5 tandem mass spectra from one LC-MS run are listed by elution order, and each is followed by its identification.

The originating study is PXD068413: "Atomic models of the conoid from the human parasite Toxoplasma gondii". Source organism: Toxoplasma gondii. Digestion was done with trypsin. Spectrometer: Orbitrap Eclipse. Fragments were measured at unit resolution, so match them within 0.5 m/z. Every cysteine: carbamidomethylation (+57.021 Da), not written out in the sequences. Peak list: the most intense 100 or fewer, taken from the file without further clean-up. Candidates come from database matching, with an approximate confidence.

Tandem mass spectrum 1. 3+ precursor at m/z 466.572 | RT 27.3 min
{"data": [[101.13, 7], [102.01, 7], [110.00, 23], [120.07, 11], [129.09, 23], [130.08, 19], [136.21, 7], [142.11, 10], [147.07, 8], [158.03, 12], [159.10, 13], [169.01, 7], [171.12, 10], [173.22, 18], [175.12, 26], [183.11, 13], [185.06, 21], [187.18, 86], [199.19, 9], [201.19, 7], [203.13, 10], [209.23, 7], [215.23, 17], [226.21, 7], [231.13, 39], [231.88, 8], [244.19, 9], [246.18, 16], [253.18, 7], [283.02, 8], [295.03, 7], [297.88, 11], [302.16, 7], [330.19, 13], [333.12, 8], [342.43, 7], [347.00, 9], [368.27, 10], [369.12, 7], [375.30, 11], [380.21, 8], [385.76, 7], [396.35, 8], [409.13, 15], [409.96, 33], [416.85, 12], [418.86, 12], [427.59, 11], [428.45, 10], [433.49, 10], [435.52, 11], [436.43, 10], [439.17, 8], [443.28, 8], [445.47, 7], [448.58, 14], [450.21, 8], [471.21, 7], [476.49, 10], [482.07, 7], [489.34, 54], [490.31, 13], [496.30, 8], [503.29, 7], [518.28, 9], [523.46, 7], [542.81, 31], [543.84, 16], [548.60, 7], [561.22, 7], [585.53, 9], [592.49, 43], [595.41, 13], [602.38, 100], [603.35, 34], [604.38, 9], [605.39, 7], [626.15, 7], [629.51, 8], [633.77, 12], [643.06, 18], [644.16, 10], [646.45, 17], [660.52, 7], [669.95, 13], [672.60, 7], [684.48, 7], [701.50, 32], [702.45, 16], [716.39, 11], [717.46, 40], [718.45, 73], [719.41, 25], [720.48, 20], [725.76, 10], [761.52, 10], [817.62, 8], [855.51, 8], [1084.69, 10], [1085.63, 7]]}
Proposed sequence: LTVDDHAQETLR
Est. probability: 0.99
Modifications: none; Intensity explained: 22%
What each peak is:
110.00 imm(H)
175.12 y1
187.18 a2
215.23 b2
496.30 b9-H2O++
518.28 y4
542.81 y9++
592.49 y10++
643.06 y11++
646.45 y5
717.46 y6
1084.69 y9
1085.63 y9 isotope

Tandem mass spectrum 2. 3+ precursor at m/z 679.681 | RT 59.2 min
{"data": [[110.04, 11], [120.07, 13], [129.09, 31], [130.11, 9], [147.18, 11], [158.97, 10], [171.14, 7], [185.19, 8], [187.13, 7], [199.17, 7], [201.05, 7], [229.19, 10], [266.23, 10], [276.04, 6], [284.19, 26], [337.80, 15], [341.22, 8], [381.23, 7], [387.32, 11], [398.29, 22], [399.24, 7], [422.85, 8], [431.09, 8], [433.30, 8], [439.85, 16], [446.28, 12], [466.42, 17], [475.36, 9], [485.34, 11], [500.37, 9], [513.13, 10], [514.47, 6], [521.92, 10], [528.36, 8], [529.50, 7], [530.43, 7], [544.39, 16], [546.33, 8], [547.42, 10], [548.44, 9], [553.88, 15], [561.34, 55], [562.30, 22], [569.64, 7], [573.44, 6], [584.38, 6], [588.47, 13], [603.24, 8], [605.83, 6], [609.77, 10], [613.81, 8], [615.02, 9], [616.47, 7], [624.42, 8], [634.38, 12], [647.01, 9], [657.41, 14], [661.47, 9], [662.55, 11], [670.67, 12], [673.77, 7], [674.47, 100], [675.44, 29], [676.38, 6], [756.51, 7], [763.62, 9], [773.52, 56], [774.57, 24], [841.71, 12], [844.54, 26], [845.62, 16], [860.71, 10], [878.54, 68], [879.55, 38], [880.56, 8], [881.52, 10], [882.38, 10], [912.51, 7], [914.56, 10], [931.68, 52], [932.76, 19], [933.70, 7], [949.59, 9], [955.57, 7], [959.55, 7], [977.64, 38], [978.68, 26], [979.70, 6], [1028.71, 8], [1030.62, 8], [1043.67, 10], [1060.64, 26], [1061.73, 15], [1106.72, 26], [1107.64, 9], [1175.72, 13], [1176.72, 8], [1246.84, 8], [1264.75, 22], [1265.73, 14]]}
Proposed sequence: KFGLTSEDVESAVIYNHK
Est. probability: 0.99
Modifications: none; Intensity explained: 70%
What each peak is:
110.04 imm(H)
120.07 imm(F)
129.09 y1-H2O
147.18 y1
266.23 y2-H2O
284.19 y2
337.80 y5++
381.23 y3-NH3
387.32 y6++ or y10+++
398.29 y3
399.24 y3 isotope
422.85 y7++
439.85 b8++
446.28 b4
466.42 y8++
530.43 b5-NH3
544.39 y4-NH3
547.42 b5
553.88 b10++
561.34 y4
562.30 y4 isotope
616.47 b6-H2O
634.38 b6
657.41 y5-NH3
674.47 y5
675.44 y5 isotope
756.51 y6-NH3
763.62 b7
773.52 y6
774.57 y6 isotope
844.54 y7
845.62 y7 isotope
878.54 b8
879.55 b8 isotope
881.52 y16++
914.56 y8-NH3
931.68 y8
932.76 y8 isotope
959.55 b9-H2O
977.64 b9
978.68 b9 isotope
1060.64 y9
1061.73 y9 isotope
1106.72 b10
1107.64 b10 isotope
1264.75 b12
1265.73 b12 isotope

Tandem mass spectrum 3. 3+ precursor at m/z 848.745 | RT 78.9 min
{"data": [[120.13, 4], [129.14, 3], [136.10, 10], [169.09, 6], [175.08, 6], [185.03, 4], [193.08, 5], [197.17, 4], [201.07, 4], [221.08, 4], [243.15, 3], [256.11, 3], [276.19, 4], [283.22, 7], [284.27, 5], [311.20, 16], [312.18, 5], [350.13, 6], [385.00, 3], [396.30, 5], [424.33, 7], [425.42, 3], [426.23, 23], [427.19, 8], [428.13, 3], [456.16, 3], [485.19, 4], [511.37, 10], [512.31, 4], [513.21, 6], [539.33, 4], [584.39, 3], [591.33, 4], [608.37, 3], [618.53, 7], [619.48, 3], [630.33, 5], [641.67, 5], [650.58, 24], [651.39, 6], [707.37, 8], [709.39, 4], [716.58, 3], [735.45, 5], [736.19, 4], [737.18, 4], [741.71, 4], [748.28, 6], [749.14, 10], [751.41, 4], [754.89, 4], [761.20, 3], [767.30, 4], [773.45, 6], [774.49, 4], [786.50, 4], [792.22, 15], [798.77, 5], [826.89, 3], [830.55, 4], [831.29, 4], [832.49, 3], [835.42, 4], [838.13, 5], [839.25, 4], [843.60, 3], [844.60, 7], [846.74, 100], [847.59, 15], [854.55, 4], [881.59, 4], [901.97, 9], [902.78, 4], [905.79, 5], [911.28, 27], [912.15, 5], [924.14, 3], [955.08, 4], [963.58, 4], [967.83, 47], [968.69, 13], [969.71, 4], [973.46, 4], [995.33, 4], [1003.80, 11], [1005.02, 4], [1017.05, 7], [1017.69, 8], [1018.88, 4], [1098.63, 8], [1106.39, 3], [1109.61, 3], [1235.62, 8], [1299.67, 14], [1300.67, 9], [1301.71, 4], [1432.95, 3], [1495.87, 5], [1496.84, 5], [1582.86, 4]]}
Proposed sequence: YFDLPVNISPVPASAEAGAEHGM(+15.99)R
Est. probability: 0.99
Modifications: oxidation on M23; Intensity explained: 27%
What each peak is:
120.13 imm(F)
136.10 imm(Y)
175.08 y1
283.22 a2
311.20 b2
426.23 b3
427.19 b3 isotope
511.37 a4
539.33 b4
650.58 y13++
735.45 b6
773.45 y7
786.50 b15++
792.22 y16++
955.08 y19++
973.46 y9
1003.80 y20++
1299.67 y13
1300.67 y13 isotope
1495.87 y15
1496.84 y15 isotope
1582.86 y16

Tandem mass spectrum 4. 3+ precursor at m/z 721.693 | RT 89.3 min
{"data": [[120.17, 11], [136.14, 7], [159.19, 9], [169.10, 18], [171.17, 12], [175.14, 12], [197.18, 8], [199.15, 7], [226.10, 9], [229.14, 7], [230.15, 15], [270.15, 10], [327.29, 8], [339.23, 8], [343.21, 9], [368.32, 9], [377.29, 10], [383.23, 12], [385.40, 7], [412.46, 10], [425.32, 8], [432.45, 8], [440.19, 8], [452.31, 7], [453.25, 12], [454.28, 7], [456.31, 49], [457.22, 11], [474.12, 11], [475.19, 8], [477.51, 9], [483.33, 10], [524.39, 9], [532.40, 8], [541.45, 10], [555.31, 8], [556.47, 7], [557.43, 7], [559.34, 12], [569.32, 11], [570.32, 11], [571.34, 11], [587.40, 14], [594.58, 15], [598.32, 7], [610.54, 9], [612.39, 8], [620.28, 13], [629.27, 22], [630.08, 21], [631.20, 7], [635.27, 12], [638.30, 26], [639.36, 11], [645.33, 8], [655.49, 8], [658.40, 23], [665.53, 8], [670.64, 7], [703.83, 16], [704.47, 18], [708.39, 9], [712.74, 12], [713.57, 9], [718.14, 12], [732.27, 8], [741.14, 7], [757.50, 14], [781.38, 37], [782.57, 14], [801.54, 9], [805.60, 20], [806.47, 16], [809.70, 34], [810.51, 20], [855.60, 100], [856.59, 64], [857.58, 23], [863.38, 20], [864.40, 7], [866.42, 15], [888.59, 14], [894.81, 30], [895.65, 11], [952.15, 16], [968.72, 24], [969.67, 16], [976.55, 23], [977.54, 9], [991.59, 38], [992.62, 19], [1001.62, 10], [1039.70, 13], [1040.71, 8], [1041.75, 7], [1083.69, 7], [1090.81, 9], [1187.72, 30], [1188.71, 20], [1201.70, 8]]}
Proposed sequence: GAHDADAPQLPVWFSDPLAR
Est. probability: 0.99
Modifications: none; Intensity explained: 28%
What each peak is:
120.17 imm(F)
159.19 imm(W)
175.14 y1
368.32 b8++
432.45 b9++
452.31 b5
456.31 y4
457.22 y4 isotope
571.34 y5
594.58 y10++
620.28 b7-H2O
638.30 b7
639.36 b7 isotope
658.40 y6
805.60 y7
863.38 b9
864.40 b9 isotope
976.55 b10
977.54 b10 isotope
991.59 y8
992.62 y8 isotope
1187.72 y10
1188.71 y10 isotope

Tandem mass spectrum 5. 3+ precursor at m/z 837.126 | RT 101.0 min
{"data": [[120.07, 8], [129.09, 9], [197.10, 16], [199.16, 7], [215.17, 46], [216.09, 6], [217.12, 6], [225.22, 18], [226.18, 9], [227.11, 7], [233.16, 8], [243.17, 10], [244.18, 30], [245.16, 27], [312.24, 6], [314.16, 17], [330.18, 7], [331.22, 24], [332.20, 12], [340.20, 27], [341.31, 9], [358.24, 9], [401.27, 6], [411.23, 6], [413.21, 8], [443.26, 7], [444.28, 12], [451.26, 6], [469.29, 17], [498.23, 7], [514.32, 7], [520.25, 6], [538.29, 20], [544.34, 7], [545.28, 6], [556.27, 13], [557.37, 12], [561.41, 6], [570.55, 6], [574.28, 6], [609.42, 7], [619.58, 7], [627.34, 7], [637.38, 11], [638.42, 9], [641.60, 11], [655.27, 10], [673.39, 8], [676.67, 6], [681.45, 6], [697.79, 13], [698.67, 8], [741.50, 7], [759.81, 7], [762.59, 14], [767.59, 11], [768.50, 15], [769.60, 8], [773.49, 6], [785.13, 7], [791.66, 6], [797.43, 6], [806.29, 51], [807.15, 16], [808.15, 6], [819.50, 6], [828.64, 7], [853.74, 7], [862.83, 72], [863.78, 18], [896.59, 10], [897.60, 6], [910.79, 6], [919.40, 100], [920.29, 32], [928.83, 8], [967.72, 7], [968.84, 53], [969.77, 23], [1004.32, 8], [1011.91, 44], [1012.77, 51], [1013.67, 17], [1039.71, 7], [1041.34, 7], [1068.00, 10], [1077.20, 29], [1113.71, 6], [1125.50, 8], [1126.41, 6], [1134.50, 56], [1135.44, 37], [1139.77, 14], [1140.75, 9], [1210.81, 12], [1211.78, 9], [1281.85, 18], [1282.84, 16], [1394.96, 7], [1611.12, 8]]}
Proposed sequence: ELDESVLLSEIAAKDEPLLLSPK
Est. probability: 0.99
Modifications: none; Intensity explained: 56%
What each peak is:
129.09 y1-H2O
215.17 a2
225.22 b2-H2O
243.17 b2
244.18 y2
314.16 y3-NH3
330.18 a3
331.22 y3
340.20 b3-H2O
358.24 b3
444.28 y4
469.29 b4-H2O
556.27 b5-H2O
570.55 y10++
574.28 b5
641.60 y12++ or b12-H2O++
655.27 b6-H2O
673.39 b6
697.79 y13++
762.59 y14++
767.59 y7
768.50 b7-H2O
769.60 b7-H2O isotope
806.29 y15++
862.83 y16++
896.59 y8
897.60 y8 isotope
919.40 y17++
968.84 y18++
1011.91 y19++ or y9
1134.50 y21++
1139.77 y10
1140.75 y10 isotope
1210.81 y11
1211.78 y11 isotope
1281.85 y12
1282.84 y12 isotope
1394.96 y13
1611.12 y15